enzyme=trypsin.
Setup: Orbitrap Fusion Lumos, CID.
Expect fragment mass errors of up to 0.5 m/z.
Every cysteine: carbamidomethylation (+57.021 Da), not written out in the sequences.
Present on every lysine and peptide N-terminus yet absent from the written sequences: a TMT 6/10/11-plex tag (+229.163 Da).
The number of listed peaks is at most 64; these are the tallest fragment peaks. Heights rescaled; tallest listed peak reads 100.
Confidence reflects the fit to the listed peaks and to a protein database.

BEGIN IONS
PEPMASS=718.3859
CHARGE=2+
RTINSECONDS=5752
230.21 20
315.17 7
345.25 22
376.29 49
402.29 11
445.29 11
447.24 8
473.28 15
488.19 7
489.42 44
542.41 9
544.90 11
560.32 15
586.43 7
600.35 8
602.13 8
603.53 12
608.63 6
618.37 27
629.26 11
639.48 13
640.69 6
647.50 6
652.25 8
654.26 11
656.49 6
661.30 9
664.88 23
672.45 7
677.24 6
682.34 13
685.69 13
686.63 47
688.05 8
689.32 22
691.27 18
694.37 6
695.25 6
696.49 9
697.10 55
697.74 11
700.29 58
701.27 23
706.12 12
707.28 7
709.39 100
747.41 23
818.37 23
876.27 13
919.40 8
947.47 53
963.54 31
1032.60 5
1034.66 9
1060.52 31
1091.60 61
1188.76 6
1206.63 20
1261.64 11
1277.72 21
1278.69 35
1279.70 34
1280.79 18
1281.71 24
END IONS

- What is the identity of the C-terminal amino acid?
  Lysine, written K.

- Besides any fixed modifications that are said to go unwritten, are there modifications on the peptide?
  Modifications to report: none.

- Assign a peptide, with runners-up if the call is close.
  #1 DGASEEEIK: secure, 99%

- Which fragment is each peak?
  376.29 y1
489.42 y2
618.37 y3
747.41 y4
963.54 y6
1034.66 y7
1091.60 y8
345.25 b1
402.29 b2
473.28 b3
560.32 b4
689.32 b5
818.37 b6
947.47 b7
1060.52 b8
600.35 y3-18
445.29 a3
919.40 a7
1032.60 a8
709.39 prec-18^2

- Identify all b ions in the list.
  b1, b2, b3, b4, b5, b6, b7 and b8.